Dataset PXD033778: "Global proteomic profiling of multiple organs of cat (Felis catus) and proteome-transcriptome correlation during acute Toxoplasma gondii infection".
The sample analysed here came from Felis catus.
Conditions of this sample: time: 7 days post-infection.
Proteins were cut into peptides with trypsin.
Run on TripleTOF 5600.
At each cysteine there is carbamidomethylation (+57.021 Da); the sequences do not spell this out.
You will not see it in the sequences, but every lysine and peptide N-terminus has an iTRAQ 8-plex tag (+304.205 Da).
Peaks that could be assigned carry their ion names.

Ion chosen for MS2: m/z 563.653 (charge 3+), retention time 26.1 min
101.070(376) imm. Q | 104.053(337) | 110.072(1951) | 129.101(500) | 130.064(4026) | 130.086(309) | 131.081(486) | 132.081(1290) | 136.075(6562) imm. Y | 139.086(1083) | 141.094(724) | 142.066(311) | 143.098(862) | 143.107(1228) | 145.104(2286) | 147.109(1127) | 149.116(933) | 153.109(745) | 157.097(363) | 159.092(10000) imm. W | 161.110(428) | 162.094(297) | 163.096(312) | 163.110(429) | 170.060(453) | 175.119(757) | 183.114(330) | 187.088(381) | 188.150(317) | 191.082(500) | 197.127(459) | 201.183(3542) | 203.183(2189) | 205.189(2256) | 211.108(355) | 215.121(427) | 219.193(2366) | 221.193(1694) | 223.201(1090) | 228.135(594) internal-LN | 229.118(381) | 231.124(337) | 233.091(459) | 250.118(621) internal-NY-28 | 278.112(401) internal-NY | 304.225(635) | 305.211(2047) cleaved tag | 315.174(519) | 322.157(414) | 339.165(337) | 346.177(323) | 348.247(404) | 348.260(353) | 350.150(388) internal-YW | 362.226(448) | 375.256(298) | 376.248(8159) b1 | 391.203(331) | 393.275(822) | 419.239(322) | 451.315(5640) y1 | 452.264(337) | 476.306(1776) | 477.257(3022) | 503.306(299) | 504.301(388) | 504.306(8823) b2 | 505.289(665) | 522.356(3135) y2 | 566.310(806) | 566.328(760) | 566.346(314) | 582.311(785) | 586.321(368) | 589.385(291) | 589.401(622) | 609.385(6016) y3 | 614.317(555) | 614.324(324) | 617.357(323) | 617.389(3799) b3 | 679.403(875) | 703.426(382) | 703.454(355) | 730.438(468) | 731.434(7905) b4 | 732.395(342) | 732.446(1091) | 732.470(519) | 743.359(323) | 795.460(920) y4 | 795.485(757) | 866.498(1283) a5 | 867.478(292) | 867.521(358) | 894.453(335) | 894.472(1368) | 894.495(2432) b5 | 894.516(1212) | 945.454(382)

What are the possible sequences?
AQLNYWSAK
Posterior probability: 99%

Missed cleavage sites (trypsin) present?
No missed sites.

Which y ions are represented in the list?
y1, y2, y3 and y4.

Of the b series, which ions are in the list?
b1, b2, b3, b4 and b5.